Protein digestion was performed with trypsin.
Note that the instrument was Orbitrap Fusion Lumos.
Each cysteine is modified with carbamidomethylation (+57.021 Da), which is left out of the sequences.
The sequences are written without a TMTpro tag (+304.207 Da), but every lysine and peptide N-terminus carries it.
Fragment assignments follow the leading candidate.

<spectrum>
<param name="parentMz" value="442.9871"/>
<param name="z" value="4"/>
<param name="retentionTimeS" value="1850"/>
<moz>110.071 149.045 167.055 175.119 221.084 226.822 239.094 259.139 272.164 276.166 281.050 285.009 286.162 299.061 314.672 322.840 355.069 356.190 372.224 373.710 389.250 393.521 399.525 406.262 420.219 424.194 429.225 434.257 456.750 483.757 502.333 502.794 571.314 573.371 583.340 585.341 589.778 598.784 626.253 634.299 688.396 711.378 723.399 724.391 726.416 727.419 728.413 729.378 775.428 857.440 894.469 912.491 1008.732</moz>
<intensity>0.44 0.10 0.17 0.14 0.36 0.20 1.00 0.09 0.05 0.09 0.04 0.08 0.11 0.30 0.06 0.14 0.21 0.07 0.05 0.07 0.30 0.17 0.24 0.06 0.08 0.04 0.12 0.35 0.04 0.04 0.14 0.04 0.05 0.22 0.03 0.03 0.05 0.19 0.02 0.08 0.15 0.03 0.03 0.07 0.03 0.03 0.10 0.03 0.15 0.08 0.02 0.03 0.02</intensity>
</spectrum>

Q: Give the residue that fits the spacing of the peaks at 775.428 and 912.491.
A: The residue matching the gap of 137.063 is histidine (H), residue mass 137.059.

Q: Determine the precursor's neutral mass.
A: The m/z less the proton mass (1.00728), all multiplied by 4, is 1767.919 Da.

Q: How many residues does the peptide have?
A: It contains 13 residues.

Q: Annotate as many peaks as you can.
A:
- 175.119: y1
- 276.166: y2
- 389.250: y3
- 502.333: y4
- 573.371: y5
- 688.396: y6
- 775.428: y7
- 912.491: y8
- 456.750: y8^2
- 434.257: b1
- 571.314: b2
- 286.162: b2^2
- 314.672: b3^2
- 729.378: b4
- 857.440: b5
- 429.225: b5^2
- 598.784: b8^2
- 399.525: b8^3
- 634.299: b9^2
- 259.139: y2-NH3
- 372.224: y3-NH3
- 894.469: y8-H2O
- 711.378: b4-H2O
- 356.190: b4-H2O^2
- 420.219: b5-H2O^2
- 589.778: b8-H2O^2
- 406.262: a1
- 424.194: internal HGTQ
- 110.071: immonium H

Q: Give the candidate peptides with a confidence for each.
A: EHGTQHSDAILTR [high]

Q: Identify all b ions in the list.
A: b1, b2, b3, b4, b5, b8 and b9.

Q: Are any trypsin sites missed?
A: No.